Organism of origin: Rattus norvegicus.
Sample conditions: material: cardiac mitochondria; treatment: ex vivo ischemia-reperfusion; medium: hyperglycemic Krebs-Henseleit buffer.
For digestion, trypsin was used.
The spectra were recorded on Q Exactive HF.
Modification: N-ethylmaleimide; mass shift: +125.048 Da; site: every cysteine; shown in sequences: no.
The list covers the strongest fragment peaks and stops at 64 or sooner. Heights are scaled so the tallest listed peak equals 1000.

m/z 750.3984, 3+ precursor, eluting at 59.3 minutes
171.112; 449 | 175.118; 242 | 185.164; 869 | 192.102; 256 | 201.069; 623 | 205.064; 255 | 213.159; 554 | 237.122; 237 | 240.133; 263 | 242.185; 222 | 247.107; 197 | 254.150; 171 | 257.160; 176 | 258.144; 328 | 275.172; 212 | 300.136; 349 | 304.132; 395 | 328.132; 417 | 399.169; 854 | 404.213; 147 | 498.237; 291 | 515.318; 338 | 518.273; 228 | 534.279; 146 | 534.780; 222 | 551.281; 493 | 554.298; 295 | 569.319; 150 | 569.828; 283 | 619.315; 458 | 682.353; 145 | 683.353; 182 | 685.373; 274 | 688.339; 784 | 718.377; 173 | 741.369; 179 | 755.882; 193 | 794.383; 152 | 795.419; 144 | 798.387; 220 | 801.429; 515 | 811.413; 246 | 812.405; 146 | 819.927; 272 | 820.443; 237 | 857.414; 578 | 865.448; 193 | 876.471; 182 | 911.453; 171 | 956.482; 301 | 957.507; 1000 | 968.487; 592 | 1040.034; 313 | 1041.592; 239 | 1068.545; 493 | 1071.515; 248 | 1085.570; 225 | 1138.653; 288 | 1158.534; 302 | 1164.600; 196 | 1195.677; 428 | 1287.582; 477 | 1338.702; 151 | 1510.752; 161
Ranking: {"AVCVLKGDGPVQGVIHFEQK": 0.99}
Monoisotopic mass: 2248.1674 Da
Intensity explained: 56%
Peak assignments: 275.172: y2 | 404.213: y3 | 551.281: y4 | 688.339: y5 | 801.429: y6 | 957.507: y8 | 1085.570: y9 | 1338.702: y12 | 1510.752: y14 | 755.882: y14++ | 819.927: y15++ | 876.471: y16++ | 1040.034: y18++ | 171.112: b2 | 399.169: b3 | 498.237: b4 | 911.453: b8 | 968.487: b9 | 1164.600: b11 | 257.160: y2-H2O | 258.144: y2-NH3 | 1068.545: y9-NH3 | 534.279: y9-H2O++ | 534.780: y9-NH3++ | 718.377: y13-H2O++ | 811.413: y15-NH3++ | 185.164: VL-CO internal | 213.159: VL internal | 242.185: LK internal | 254.150: GPV internal | 300.136: VC-CO internal | 328.132: VC internal